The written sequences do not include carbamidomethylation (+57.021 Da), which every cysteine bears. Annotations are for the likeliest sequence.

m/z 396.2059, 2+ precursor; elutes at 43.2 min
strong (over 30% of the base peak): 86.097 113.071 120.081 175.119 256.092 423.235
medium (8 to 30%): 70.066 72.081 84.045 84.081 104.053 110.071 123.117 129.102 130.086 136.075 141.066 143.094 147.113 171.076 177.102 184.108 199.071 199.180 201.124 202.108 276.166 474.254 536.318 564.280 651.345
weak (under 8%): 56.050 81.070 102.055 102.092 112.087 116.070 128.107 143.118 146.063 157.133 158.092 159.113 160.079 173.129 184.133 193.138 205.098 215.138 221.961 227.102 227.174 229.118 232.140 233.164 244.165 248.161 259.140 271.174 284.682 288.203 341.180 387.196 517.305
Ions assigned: 175.119 is y1; 276.166 is y2; 423.235 is y3; 536.318 is y4; 651.345 is y5; 84.045 is b1; 141.066 is b2; 256.092 is b3; 158.092 is y1-NH3; 259.140 is y2-NH3; 56.050 is a1; 113.071 is a2; 387.196 is precursor-H2O++; 201.124 is internal-DL-CO; 229.118 is internal-DL; 86.097 is L/I immonium; 112.087 is R-NH3 immonium; 120.081 is F immonium
Best hit: (+26.02)-GGDLFTR
Estimated confidence: 85%
Mass error: -0.1 ppm | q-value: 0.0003 | Stretches of unproven order: none

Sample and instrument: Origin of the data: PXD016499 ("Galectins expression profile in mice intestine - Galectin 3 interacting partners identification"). The origin of the sample is Mus musculus. Sample conditions: strain: C57BL/6; material: jejunum enterocytes. Proteins were subjected to digestion with trypsin. Ions fragmented via HCD.